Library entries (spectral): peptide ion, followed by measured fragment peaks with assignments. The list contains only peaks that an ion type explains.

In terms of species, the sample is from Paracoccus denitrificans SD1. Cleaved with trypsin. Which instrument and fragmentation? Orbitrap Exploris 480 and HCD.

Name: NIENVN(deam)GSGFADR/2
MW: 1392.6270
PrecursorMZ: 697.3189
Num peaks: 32
102.055 4 Imm-E
175.119 15 y1
200.139 100 a2
211.108 3 b2-NH3
216.098 3 int(EN-CO)
226.082 3 int(EN-H2O)
228.134 39 b2
243.134 2 int(IE)
244.093 7 int(EN)
290.145 2 y2
325.151 3 int(ENV-H2O)
339.164 2 b3-H2O
340.149 3 b3-NH3
343.160 3 int(ENV)
357.176 16 b3
361.182 5 y3
454.193 3 b4-NH3
471.220 8 b4
508.249 3 y4
542.290 2 a5
565.273 10 y5
570.287 6 b5
652.306 5 y6
709.325 39 y7
806.337 4 y8-H2O
807.321 2 y8-NH3
824.352 57 y8
923.422 17 y9
1037.463 34 y10
1148.496 6 y11-H2O
1149.486 8 y11-NH3
1166.506 45 y11
ID confidence: high

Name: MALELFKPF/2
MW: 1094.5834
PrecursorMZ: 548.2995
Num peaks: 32
84.045 5 Imm-E-H2O
84.081 10 Imm-K-NH3
86.097 100 Imm-L/I
102.055 7 Imm-E
104.053 48 Imm-M
120.081 34 Imm-F
157.134 15 int(AL-CO)
175.090 67 a2
185.128 9 int(AL)
203.085 75 b2
215.138 14 int(LE-CO)
226.156 4 int(KP)
233.165 3 int(LF-CO)
243.134 47 int(LE)
245.131 4 y2-H2O
261.158 3 int(LF)
263.139 67 y2
276.171 43 int(FK)
314.171 10 int(ALE)
316.169 17 b3
356.219 18 int(LEL)
389.257 4 int(LFK)
390.202 8 int(ELF)
391.234 22 y3
427.255 4 int(ALEL)
445.211 4 b4
503.289 3 int(LELF)
538.300 11 y4
651.384 12 y5
780.428 14 y6
893.505 9 y7
964.552 3 y8
ID confidence: high

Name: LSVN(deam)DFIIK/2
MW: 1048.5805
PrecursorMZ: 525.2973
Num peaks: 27
84.082 3 Imm-K-NH3
86.097 100 Imm-L/I
120.081 6 Imm-F
129.102 3 y1-H2O
130.086 3 y1-NH3
147.113 6 y1
159.113 9 int(SV-CO)
173.129 32 a2
183.113 5 b2-H2O
187.108 3 int(SV)
201.123 25 b2
260.197 9 y2
261.160 2 int(FI)
282.181 3 b3-H2O
330.129 2 int(VN(deam)D)
373.281 3 y3
376.187 2 int(DFI)
378.130 9 int(N(deam)DF)
477.197 2 int(VN(deam)DF)
491.215 11 int(N(deam)DFI)
520.349 8 y4
635.377 8 y5
659.305 3 b6-H2O
750.403 35 y6
849.471 25 y7
918.489 1 y8-H2O
936.504 26 y8
ID confidence: high

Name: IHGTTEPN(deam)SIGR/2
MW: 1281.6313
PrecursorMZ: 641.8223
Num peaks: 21
110.071 33 Imm-H
159.077 4 int(GT)
175.118 13 y1
195.087 6 int(HG)
223.154 19 a2
251.150 90 b2
308.171 12 b3
345.222 3 y3
409.219 4 b4
432.256 43 y4
547.283 6 y5
576.274 20 y11-H2O(2+)
585.279 61 y11(2+)
632.810 6 precursor-H2O(2+)
633.315 6 precursor-NH3(2+)
639.309 5 b6
644.336 39 y6
773.373 3 y7
874.421 15 y8
975.465 12 y9
1032.494 100 y10
ID confidence: high

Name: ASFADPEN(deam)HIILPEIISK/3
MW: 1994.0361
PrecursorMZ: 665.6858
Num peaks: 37
147.113 9 y1
159.076 20 b2
191.118 18 int(FA-CO)
199.181 15 int(II-CO)
207.113 33 int(SF-CO)
216.134 7 y2-H2O
219.112 13 int(FA)
227.103 9 int(PE)
227.175 15 int(II)
234.145 36 y2
235.107 12 int(SF)
288.134 33 b3-H2O
306.145 14 b3
334.139 15 int(FAD)
340.186 10 int(LPE)
342.129 6 int(DPE)
343.708 6 y6(2+)
347.229 16 y3
453.269 6 int(ILPE)
460.315 10 y4
479.187 10 int(PEN(deam)H)
581.863 8 y10(2+)
592.271 13 int(PEN(deam)HI)
639.378 7 y11(2+)
686.408 47 y6
705.354 13 int(PEN(deam)HII)
743.414 5 y13-H2O(2+)
752.424 100 y13(2+)
799.491 23 y7
809.937 33 y14(2+)
845.456 44 y15(2+)
912.576 35 y8
918.989 18 y16(2+)
919.491 22 y16(2+) isotope
962.513 6 y17(2+)
1025.663 15 y9
1162.717 6 y10
ID confidence: high